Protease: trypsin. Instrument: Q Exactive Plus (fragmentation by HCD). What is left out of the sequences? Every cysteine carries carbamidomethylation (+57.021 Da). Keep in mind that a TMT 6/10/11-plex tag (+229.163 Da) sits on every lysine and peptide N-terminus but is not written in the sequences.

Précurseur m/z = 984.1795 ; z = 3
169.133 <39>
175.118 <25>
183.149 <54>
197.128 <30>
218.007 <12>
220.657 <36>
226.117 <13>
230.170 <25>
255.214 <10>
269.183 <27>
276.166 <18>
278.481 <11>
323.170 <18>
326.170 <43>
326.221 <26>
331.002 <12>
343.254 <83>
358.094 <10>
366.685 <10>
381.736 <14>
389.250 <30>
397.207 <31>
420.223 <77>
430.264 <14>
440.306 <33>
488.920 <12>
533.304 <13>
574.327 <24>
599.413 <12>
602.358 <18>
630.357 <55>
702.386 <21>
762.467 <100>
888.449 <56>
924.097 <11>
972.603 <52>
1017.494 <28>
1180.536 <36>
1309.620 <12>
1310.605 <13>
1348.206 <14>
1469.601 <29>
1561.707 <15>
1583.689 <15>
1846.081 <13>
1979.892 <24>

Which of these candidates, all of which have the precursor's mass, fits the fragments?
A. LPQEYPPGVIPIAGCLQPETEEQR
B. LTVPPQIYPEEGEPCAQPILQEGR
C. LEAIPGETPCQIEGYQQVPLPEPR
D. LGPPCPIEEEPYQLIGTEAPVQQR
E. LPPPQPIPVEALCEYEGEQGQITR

Selected: E, LPPPQPIPVEALCEYEGEQGQITR. Count the b and y ions that match: 3 for A, 2 for B, 2 for C, 2 for D and 11 for E.

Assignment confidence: very high
Annotated peaks:
175.12: y1
276.17: y2
389.25: y3
574.33: y5
702.39: y6
888.45: y8
1017.49: y9
343.25: b1
440.31: b2
762.47: b5
972.60: b7
169.13: internal-PV-CO
197.13: internal-PV
226.12: internal-PQ
323.17: internal-PPQ
326.17: internal-PVE
397.21: internal-PVEA
420.22: internal-PPPQ
533.30: internal-PPQPI
630.36: internal-PPPQPI
230.17: whole tag